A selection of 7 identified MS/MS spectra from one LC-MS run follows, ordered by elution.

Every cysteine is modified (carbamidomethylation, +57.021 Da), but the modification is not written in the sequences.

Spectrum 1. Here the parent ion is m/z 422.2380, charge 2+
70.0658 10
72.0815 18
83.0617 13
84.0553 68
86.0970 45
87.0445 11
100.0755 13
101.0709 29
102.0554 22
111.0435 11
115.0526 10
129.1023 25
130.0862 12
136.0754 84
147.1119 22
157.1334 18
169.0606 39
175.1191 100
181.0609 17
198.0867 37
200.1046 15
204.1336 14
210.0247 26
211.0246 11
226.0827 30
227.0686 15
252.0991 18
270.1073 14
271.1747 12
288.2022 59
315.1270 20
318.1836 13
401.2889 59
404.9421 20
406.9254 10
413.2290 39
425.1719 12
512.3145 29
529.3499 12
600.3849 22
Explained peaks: 175.12 is y1, 288.20 is y2, 401.29 is y3, 529.35 is y4, 600.38 is y5, 315.13 is b3, 271.17 is y2-NH3, 512.31 is y4-NH3, 226.08 is b2-H2O, 227.07 is b2-NH3, 425.17 is b4-H2O, 101.07 is a1, 413.23 is p-H2O^2, 200.10 is internal AQ, 86.10 is Imm-L/I
Assignment: QDAQILR
Estimated confidence: 99%
Calculated mass: 842.4610 Da | Precursor error: +0.5 ppm | Matched intensity: 47% | Organism: Streptococcus pneumoniae

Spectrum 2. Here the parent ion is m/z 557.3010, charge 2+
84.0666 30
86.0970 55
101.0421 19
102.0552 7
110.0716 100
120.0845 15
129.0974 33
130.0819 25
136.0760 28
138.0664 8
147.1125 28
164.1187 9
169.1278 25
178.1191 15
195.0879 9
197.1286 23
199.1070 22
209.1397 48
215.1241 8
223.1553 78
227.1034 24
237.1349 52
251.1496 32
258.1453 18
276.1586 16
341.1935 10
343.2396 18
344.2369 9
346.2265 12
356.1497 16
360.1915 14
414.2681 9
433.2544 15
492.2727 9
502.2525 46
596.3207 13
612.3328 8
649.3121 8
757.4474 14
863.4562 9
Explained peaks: 147.11 is y1, 276.16 is y2, 502.25 is y4, 649.31 is y5, 863.46 is y7, 251.15 is b2, 258.15 is y2-H2O, 346.23 is b3-H2O, 223.16 is a2, 199.11 is internal PE-CO, 227.10 is internal PE, 86.10 is Imm-L/I, 102.06 is Imm-E, 110.07 is Imm-H
Assignment: HILTFPEEK
Estimated confidence: 99%
Calculated mass: 1112.5866 Da | Precursor error: +0.8 ppm | Matched intensity: 49% | Organism: Streptococcus pneumoniae

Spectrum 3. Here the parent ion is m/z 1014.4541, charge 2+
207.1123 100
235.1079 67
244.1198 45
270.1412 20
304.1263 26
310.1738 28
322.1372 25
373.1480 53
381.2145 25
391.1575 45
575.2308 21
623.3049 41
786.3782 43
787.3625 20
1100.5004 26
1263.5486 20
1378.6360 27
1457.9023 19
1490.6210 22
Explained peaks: 310.17 is y2, 381.21 is y3, 623.30 is y5, 786.38 is y6, 1100.50 is y9, 1263.55 is y10, 235.11 is b2, 322.14 is b3, 304.13 is b3-H2O, 391.16 is b4-H2O, 207.11 is a2
Assignment: AYSSIQDYNAEYNQAYK
Estimated confidence: 99%
Calculated mass: 2026.8908 Da | Precursor error: +1.4 ppm | Matched intensity: 66% | Organism: Streptococcus pneumoniae

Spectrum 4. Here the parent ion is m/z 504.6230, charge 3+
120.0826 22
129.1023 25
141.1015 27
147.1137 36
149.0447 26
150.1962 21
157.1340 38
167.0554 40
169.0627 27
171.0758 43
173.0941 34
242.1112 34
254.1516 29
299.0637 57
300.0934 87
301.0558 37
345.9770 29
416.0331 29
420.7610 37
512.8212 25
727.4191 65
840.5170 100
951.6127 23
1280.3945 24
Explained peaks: 147.11 is y1, 727.42 is y7, 840.52 is y8, 420.76 is y8^2, 512.82 is y10^2, 129.10 is y1-H2O, 169.06 is b2-H2O
Assignment: EGISTAIIGRPNVGK
Estimated confidence: 90%
Calculated mass: 1510.8467 Da | Precursor error: +0.3 ppm | Matched intensity: 35% | Organism: Streptococcus pneumoniae

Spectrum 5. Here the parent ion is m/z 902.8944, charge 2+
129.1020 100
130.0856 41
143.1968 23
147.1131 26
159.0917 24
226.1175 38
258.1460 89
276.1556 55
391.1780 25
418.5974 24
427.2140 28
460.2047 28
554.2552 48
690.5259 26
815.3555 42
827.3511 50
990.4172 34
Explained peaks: 147.11 is y1, 276.16 is y2, 391.18 is y3, 554.26 is y4, 827.35 is y6, 990.42 is y7, 815.36 is b7, 129.10 is y1-H2O, 130.09 is y1-NH3, 258.15 is y2-H2O, 226.12 is b2-H2O, 159.09 is Imm-W
Assignment: DKEGTFHYSWYDEK
Estimated confidence: 90%
Calculated mass: 1803.7740 Da | Precursor error: +0.1 ppm | Matched intensity: 81% | Organism: Streptococcus pneumoniae

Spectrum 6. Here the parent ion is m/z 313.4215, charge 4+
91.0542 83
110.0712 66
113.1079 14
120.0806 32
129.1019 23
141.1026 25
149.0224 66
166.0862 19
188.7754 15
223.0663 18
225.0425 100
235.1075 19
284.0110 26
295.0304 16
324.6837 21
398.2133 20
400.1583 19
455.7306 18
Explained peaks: 398.21 is y3, 324.68 is y5^2, 455.73 is y7^2, 129.10 is y1-H2O, 400.16 is internal DFH, 110.07 is Imm-H, 120.08 is Imm-F
Assignment: NLIDFHINHK
Estimated confidence: 90%
Calculated mass: 1249.6568 Da | Precursor error: +0.1 ppm | Matched intensity: 33% | Organism: Streptococcus pneumoniae

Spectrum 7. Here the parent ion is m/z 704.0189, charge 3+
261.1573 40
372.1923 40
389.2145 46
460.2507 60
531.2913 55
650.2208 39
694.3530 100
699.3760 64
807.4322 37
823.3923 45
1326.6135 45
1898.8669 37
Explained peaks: 261.16 is y2, 389.21 is y3, 460.25 is y4, 531.29 is y5, 694.35 is y6, 807.43 is y7, 372.19 is y3-NH3, 823.39 is b9-NH3
Assignment: NPTSGNLGVMFNAIYAAQNK
Estimated confidence: 90%
Calculated mass: 2109.0313 Da | Precursor error: +1.7 ppm | Matched intensity: 69% | Organism: Streptococcus pneumoniae

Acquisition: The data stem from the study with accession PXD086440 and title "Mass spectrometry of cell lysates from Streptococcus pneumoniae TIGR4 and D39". Species listed for the study: Streptococcus pneumoniae TIGR4 and Streptococcus pneumoniae D39. Enzyme: trypsin. Instrument | Q Exactive HF.